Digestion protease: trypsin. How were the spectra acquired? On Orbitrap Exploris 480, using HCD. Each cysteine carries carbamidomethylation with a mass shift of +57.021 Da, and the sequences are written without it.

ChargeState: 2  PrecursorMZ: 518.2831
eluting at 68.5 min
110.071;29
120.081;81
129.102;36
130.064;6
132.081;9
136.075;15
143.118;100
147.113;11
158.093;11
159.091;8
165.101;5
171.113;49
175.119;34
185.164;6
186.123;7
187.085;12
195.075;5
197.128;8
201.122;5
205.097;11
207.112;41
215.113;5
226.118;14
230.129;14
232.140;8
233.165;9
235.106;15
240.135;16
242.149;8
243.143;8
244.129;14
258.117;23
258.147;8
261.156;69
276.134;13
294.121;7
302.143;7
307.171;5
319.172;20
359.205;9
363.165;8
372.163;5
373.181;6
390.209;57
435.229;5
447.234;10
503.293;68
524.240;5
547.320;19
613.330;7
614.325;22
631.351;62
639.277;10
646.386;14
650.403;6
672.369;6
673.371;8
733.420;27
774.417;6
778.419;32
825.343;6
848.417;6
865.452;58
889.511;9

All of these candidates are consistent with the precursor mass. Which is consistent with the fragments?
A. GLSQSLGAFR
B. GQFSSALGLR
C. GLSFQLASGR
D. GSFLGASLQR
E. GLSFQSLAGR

Answer: C
Matched b and y ions: 5 for A, 1 for B, 10 for C, 3 for D and 8 for E.

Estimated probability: 0.99
Fragment assignments: {"y1": 175.119, "y2": 232.140, "y3": 319.172, "y4": 390.209, "y5": 503.293, "y6": 631.351, "y7": 778.419, "y8": 865.452, "b2": 171.113, "b3": 258.147, "y1-NH3": 158.093, "y2-NH3": 215.113, "y3-NH3": 302.143, "y4-NH3": 373.181, "y5-H2O^2+": 243.143, "y6-NH3": 614.325, "y6-H2O^2+": 307.171, "y8-NH3": 848.417, "b3-H2O": 240.135, "a2": 143.118, "int LS": 201.122, "int SF-CO": 207.112, "int SF": 235.106, "int QL": 242.149, "int FQ": 276.134, "int SFQ": 363.165, "F immonium": 120.081}